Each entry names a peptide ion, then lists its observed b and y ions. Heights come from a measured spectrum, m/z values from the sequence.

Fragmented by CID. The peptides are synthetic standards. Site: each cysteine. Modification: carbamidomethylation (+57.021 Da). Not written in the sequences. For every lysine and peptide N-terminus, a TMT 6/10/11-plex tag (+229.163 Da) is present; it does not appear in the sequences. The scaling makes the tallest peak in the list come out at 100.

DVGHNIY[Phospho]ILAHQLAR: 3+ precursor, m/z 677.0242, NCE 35
246.156 (5) (y2),
312.682 (4) (y5++),
319.677 (10) (b4++),
345.197 (21) (b1),
348.201 (2) (y6++),
359.240 (10) (y3),
376.698 (100) (b5++),
404.743 (1) (y7++),
433.240 (33) (b6++),
444.266 (11) (b2),
461.285 (6) (y8++),
487.299 (22) (y4),
501.287 (13) (b3),
554.755 (94) (b7++),
582.800 (18) (y9++),
611.297 (55) (b8++),
624.358 (63) (y5),
638.346 (36) (b4),
639.342 (25) (y10++),
667.839 (83) (b9++),
695.395 (53) (y6),
696.363 (32) (y11++),
703.358 (10) (b10++),
752.389 (10) (b5),
764.893 (7) (y12++),
771.887 (27) (b11++),
793.404 (6) (y13++),
808.479 (39) (y7),
835.916 (13) (b12++),
842.938 (14) (y14++),
865.473 (10) (b6),
892.458 (17) (b13++),
921.563 (31) (y8),
927.977 (21) (b14++),
1108.503 (2) (b7),
1164.593 (20) (y9),
1221.587 (2) (b8),
1277.677 (2) (y10),
1334.671 (2) (b9),
1391.719 (1) (y11),
1405.708 (4) (b10)

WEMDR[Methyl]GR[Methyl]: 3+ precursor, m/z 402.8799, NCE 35
189.135 (12) (y1),
246.156 (32) (y2),
266.154 (4) (y4++),
331.674 (100) (y5++),
416.250 (20) (b1),
481.242 (10) (b5++),
509.753 (7) (b6++),
531.300 (2) (y4),
545.292 (73) (b2),
676.333 (8) (b3),
791.360 (38) (b4)

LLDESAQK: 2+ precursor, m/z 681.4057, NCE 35
331.705 (1) (y4++),
343.254 (21) (b1),
376.276 (31) (y1),
453.740 (2) (y6++),
456.338 (16) (b2),
504.334 (11) (y2),
571.365 (100) (b3),
575.371 (10) (y3),
662.403 (29) (y4),
700.408 (16) (b4),
787.440 (9) (b5),
791.446 (75) (y5),
858.477 (14) (b6),
906.473 (56) (y6),
986.536 (14) (b7),
1019.557 (45) (y7)